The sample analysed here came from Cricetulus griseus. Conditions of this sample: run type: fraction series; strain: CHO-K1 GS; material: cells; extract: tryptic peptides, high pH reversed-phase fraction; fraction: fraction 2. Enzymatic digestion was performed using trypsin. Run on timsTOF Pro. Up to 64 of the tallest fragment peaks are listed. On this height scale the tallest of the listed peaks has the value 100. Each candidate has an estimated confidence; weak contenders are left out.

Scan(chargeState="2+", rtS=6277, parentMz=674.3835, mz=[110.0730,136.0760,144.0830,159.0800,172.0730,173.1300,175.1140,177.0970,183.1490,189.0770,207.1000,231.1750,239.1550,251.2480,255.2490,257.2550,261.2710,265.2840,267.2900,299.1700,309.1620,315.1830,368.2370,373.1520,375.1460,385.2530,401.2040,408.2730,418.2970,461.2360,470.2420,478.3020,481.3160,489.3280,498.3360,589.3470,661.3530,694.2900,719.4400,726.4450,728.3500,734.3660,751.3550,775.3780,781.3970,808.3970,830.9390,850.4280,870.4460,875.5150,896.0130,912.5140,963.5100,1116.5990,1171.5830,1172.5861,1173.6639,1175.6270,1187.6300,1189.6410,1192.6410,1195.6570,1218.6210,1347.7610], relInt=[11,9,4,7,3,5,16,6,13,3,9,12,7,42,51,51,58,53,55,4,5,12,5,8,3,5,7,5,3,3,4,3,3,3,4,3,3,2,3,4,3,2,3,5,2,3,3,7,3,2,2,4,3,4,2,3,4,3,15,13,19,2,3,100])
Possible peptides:
#1 [TMTpro]-MGEEVIPLR, probability 90%
Modifications: a TMTpro tag on the N-terminus
Monoisotopic mass: 1346.7553 Da
Matched intensity: 19%
Bonds covered: 6 of 8
Precursor neutral mass: 1346.752 Da
Order taken from the database: G2-E3, P7-L8
Fragment matches: parent (1347.7610), b5 (850.4280), y3 (385.2530), y6 (726.4450), b8 (1173.6639), y4 (498.3360), y8 (912.5140), b4 (751.3550), y4-17 (481.3160), b6 (963.5100)